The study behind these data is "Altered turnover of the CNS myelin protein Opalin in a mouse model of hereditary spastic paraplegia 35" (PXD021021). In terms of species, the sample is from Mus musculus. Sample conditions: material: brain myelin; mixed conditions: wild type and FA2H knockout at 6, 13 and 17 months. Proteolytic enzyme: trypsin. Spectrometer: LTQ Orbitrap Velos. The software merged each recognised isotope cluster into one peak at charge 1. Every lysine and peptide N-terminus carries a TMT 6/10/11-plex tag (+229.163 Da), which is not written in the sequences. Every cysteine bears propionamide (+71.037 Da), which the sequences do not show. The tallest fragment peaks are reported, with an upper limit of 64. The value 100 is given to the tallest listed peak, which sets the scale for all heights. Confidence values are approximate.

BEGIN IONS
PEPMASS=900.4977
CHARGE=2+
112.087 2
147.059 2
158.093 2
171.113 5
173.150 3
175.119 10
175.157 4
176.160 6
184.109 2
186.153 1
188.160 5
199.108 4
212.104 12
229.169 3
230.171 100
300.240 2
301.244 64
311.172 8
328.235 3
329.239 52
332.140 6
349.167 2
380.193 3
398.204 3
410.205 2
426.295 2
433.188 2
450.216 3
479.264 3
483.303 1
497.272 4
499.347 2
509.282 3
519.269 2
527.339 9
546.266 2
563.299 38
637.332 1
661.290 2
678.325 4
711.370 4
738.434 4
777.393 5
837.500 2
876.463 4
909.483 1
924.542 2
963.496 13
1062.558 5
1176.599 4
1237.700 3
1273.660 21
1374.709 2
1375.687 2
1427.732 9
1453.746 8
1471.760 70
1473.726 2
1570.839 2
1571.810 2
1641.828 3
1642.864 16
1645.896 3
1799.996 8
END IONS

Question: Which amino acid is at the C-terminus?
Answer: R (arginine).

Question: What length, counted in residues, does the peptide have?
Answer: 14 residues long.

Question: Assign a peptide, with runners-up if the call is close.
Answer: VPTPNVSVVDLTCR
ID confidence: secure, 99%

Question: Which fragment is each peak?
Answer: 112.09 -> immonium R-17, 158.09 -> y1-17, 171.11 -> internal PT-28, 175.12 -> y1, 184.11 -> internal PN-28, 199.11 -> internal PT, 212.10 -> internal PN, 230.17 -> intact tag, 301.24 -> a1, 311.17 -> internal PNV, 329.24 -> b1, 332.14 -> y2-17, 349.17 -> y2, 398.20 -> internal PNVS, 410.21 -> internal PTPN, 426.30 -> b2, 433.19 -> y3-17, 450.22 -> y3, 497.27 -> internal PNVSV, 499.35 -> a3, 527.34 -> b3, 546.27 -> y4-17, 563.30 -> y4, 637.33 -> y11^2, 678.33 -> y5, 738.43 -> b5, 777.39 -> y6, 837.50 -> b6, 876.46 -> y7, 924.54 -> b7, 963.50 -> y8, 1062.56 -> y9, 1176.60 -> y10, 1237.70 -> b10, 1273.66 -> y11, 1374.71 -> y12, 1453.75 -> y13-18, 1471.76 -> y13, 1800.00 -> parent

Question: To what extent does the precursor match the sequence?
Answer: Error -0.3 ppm vs. calculated m/z 900.4980.

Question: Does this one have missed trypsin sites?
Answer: Zero.